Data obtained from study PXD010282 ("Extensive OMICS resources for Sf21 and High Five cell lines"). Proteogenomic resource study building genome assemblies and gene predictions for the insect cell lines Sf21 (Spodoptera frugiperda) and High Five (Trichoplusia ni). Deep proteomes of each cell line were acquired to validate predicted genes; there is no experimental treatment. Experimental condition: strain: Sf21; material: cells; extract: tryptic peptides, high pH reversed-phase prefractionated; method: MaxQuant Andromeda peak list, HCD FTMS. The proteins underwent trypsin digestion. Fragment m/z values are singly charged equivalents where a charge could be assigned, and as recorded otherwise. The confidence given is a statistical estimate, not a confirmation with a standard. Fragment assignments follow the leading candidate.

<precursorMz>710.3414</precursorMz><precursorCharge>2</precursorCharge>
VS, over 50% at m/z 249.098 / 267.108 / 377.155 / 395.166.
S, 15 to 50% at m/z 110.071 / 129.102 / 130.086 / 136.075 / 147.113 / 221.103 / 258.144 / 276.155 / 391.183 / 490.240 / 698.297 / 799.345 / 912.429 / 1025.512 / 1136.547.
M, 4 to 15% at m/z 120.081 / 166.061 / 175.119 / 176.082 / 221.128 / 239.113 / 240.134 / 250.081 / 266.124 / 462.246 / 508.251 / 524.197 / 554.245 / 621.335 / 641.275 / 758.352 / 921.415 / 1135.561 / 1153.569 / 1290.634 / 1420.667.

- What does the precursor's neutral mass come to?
  1418.668 Da, the result of (m/z minus 1.00728) times 2.

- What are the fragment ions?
  147.113 (y1); 276.155 (y2); 391.183 (y3); 554.245 (y4); 641.275 (y5); 698.297 (y6); 799.345 (y7); 912.429 (y8); 1025.512 (y9); 1153.569 (y10); 1290.634 (y11); 267.108 (b2); 395.166 (b3); 508.251 (b4); 621.335 (b5); 129.102 (y1-H2O); 130.086 (y1-NH3); 258.144 (y2-H2O); 1135.561 (y10-H2O); 1136.547 (y10-NH3); 249.098 (b2-H2O); 377.155 (b3-H2O); 490.240 (b4-H2O); 239.113 (a2); 266.124 (int. HQ); 110.071 (imm. H); 136.075 (imm. Y)

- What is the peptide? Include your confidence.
  #1 EHQLLTGSYDEK, very strong

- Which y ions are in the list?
  y1, y2, y3, y4, y5, y6, y7, y8, y9, y10 and y11.

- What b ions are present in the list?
  b2, b3, b4 and b5.

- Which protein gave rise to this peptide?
  methylated diphthine methylhydrolase (LOC118264511, A0A9R0CXP9, Spodoptera frugiperda), residues 298 to 309 (not unique: other genes encoding it, 1).

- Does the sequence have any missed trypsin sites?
  No site was missed.